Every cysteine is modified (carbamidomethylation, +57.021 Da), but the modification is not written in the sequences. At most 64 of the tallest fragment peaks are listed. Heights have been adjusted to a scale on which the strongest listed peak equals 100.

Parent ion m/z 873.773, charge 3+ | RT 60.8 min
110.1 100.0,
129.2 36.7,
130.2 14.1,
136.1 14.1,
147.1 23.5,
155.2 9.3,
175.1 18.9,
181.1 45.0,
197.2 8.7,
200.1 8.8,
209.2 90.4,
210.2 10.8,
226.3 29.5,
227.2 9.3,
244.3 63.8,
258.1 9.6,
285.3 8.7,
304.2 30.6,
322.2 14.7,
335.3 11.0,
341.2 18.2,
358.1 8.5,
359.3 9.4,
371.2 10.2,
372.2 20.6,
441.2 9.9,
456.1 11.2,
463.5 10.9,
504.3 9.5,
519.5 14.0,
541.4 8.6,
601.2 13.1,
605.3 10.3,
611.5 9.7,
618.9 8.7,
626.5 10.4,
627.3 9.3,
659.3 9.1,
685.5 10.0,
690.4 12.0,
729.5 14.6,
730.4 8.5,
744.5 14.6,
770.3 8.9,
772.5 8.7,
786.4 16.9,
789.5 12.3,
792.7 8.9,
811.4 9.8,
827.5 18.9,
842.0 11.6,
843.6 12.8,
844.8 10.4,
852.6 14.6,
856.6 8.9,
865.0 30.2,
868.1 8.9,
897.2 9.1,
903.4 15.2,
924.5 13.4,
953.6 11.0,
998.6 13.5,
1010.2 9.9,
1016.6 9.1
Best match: HALSEFSHQVNAHYGNLINDKPK (99%)
Modified residues: none | Molecular formula: C116H175N35O35 | Monoisotopic mass: 2618.2990 Da | Explained intensity: 53% | Cleavages seen: 10 of 22 | Taxon: Salmonella phage | Observed mass: 2618.297 Da | Residues whose order the peaks leave open: H1-A2, S4-S7, H8-Q9, V10-Y14, G15-N16, N19-D20, K21-P22
Interpreted peaks: [(110.1, "Imm-H"), (129.2, "y1-H2O"), (136.1, "Imm-Y"), (147.1, "y1"), (181.1, "a2"), (209.2, "b2"), (244.3, "y2 or y4 2+"), (304.2, "b3-H2O"), (322.2, "b3"), (372.2, "y3"), (519.5, "b9 2+"), (601.2, "y5"), (685.5, "y12 2+ or b6"), (772.5, "b7"), (811.4, "b14 2+"), (827.5, "y7"), (897.2, "b16 2+"), (924.5, "y16 2+ or y8-NH3"), (953.6, "b17 2+"), (998.6, "y9"), (1010.2, "b18 2+")]

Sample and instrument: Sampled organism(s): Salmonella phage SPN3US. Experimental condition: material: cells; medium: M9CA medium with glucose. Proteins were proteolysed with trypsin. Instrument used: Orbitrap Fusion Lumos. Fragment masses are of low resolution, good to about 0.5 m/z.